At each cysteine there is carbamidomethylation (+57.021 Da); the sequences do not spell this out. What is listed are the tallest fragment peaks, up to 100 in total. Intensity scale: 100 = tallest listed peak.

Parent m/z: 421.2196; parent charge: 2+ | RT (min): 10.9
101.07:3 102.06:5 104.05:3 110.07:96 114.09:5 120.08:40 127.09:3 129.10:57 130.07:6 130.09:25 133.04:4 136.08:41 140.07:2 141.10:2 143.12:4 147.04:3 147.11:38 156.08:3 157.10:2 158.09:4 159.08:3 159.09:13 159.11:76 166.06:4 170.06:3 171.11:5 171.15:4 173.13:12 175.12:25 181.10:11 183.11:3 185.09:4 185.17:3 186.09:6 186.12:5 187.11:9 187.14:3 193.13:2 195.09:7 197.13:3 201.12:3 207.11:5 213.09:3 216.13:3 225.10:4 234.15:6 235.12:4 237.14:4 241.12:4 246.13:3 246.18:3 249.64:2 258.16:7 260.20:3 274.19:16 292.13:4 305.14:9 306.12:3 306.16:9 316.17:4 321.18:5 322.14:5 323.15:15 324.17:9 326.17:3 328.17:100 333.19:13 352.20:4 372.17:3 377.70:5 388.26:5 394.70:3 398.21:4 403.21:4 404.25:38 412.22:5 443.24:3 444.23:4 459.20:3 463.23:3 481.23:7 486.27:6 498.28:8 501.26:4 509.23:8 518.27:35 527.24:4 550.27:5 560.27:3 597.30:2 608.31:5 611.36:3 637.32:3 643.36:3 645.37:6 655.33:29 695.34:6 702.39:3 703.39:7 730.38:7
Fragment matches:
y1	147.11
y2	333.19
y4	518.27
y5	655.33
y5++	328.17
y6++	377.70
b2	187.11
b3	324.17
y1-H2O	129.10
y1-NH3	130.09
y2-NH3	316.17
y3-H2O	443.24
y3-NH3	444.23
b3-H2O	306.16
a2	159.11
internal GQ-CO	158.09
internal GQ	186.09
internal HG	195.09
internal VH	237.14
internal HGQ	323.15
internal GQW	372.17
immonium Q	101.07
immonium H	110.07
immonium W	159.09
Sequence: SVHGQWK, 95%
Modified residues: none
Theoretical neutral mass: 840.4242 Da
Mass error: +0.5 ppm
Backbone bonds with an ion: 5 of 6
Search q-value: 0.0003
Cleavage: one end was not made by the enzyme
Residues the ladder does not order: G4-Q5

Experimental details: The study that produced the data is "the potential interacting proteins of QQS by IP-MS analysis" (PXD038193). Source organism: Arabidopsis thaliana. Sample conditions: material: anthers; time: flower stage 12-15; genotype: wild type; extract: anti-FLAG immunoprecipitation. Cleaved with trypsin. Instrument = LTQ; fragmentation = HCD.